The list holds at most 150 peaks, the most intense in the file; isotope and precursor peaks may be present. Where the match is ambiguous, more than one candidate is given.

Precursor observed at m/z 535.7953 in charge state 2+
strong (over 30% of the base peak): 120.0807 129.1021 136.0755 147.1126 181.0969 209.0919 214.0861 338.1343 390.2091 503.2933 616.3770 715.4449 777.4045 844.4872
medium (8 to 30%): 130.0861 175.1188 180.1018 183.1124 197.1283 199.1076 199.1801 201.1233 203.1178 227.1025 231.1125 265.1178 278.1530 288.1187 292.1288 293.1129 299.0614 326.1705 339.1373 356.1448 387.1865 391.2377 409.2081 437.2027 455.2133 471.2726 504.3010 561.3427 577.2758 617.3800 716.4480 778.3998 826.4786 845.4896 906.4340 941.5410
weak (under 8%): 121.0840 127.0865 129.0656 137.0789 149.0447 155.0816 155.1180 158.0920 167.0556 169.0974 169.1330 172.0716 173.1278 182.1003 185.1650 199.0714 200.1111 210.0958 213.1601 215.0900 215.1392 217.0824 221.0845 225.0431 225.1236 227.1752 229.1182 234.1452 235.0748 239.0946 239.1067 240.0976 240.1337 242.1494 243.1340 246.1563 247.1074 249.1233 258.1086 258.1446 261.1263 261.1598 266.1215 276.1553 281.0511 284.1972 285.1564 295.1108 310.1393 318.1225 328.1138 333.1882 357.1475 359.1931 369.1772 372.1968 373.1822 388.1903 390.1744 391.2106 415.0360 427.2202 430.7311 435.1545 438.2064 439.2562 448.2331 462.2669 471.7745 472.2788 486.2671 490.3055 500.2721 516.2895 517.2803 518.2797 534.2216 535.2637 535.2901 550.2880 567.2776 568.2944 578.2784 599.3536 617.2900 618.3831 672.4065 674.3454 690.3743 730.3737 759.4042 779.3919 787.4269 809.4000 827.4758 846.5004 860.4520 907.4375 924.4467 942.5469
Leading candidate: [Acetyl]-SPEVLLGSAR
Estimated probability: 75%
Next best: other, 25%
Neutral mass: 1069.576 Da
Assignments: y(1)+ = 175.1188, y(2)+ = 246.1563, y(3)+ = 333.1882, y(4)+ = 390.2091, y(5)+ = 503.2933, y(6)+ = 616.3770, y(7)+ = 715.4449, y(8)+ = 844.4872, y(9)+ = 941.5410, y(9)++ = 471.2726, b(2)+ = 227.1025, b(3)+ = 356.1448, b(4)+ = 455.2133, b(5)+ = 568.2944, y(1)-NH3+ = 158.0920, y(4)-H2O+ = 372.1968, y(4)-NH3+ = 373.1822, y(5)-NH3+ = 486.2671, y(6)-NH3+ = 599.3536, y(8)-H2O+ = 826.4786, y(9)-H2O++ = 462.2669, b(2)-H2O+ = 209.0919, b(3)-H2O+ = 338.1343, b(4)-H2O+ = 437.2027, b(5)-H2O+ = 550.2880, a(2)+ = 199.1076, a(4)+ = 427.2202, int(VL-CO) = 185.1650, int(LL-CO) = 199.1801, int(EV-CO) = 201.1233, int(VL) = 213.1601, int(LL) = 227.1752, int(EV) = 229.1182, int(LGS-H2O) = 240.1337, int(LGS) = 258.1446, int(LLG) = 284.1972, int(PEV) = 326.1705, int(PEVL) = 439.2562, a(2)+ isotope = 200.1111, b(2)-H2O+ isotope = 210.0958, b(3)-H2O+ isotope = 339.1373, b(3)+ isotope = 357.1475, y(4)+ isotope = 391.2106, b(4)-H2O+ isotope = 438.2064, y(9)++ isotope = 471.7745, y(9)++ 2nd isotope = 472.2788, y(5)+ isotope = 504.3010, y(6)+ isotope = 617.3800, y(6)+ 2nd isotope = 618.3831, y(7)+ isotope = 716.4480, y(8)-H2O+ isotope = 827.4758, y(8)+ isotope = 845.4896, y(8)+ 2nd isotope = 846.5004, y(9)+ isotope = 942.5469

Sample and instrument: Source organism: Homo sapiens. Recorded for this sample: strain: MOLM-14; material: cells; genotype: NRAS G12C; extract: multiplexed kinase inhibitor bead enrichment. Proteolysis was carried out with trypsin. MS/MS on Q Exactive HF, fragmentation by HCD.